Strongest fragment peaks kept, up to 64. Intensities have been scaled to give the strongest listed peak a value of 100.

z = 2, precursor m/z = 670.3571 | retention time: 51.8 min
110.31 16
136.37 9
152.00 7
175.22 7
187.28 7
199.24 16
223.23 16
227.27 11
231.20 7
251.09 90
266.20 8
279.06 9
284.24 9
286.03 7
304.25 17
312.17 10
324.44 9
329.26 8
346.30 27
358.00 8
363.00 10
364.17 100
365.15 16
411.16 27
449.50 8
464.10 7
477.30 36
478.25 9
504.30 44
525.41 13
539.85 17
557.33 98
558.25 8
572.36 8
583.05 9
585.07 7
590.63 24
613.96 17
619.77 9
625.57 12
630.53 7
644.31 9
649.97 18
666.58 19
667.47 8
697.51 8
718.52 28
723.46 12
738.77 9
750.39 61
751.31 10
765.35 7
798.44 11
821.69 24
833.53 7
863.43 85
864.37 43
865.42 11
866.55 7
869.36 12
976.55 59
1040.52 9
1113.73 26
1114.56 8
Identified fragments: {"175.22": "y1", "304.25": "y2", "504.30": "y4", "750.39": "y6", "863.43": "y7", "976.55": "y8", "1113.73": "y9", "557.33": "y9²⁺", "613.96": "y10²⁺", "227.27": "b2", "364.17": "b3", "477.30": "b4", "346.30": "b3-H2O", "572.36": "b5-H2O", "199.24": "a2", "365.15": "b3 M+1", "478.25": "b4 M+1", "751.31": "y6 M+1", "864.37": "y7 M+1", "1114.56": "y9 M+1"}
Putative peptide: IIHLLMDAEER
Certainty: 99%
Modifications: none
Calculated monoisotopic mass: 1338.6966 Da
Precursor mass error: +2.3 ppm
Matched intensity: 55%
Backbone bonds with an ion: 8 of 10
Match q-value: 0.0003
Protein match: Formylmethanofuran dehydrogenase subunit A (Mext_1826, A0ABF7PFH0)
Position in protein: 390-400
Protein's organism: Methylorubrum extorquens
Neutral mass: 1338.700 Da
Residues whose order the peaks leave open: M6-D7, A8-E9

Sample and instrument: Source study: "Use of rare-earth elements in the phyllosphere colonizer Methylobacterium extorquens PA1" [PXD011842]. The sample comes from Methylorubrum extorquens PA1. Conditions of this sample: strain: PA1; material: bacterial cells. Proteins were subjected to digestion with trypsin. Acquired on Orbitrap Fusion with HCD. The fragment scans are low resolution (about ±0.5 m/z).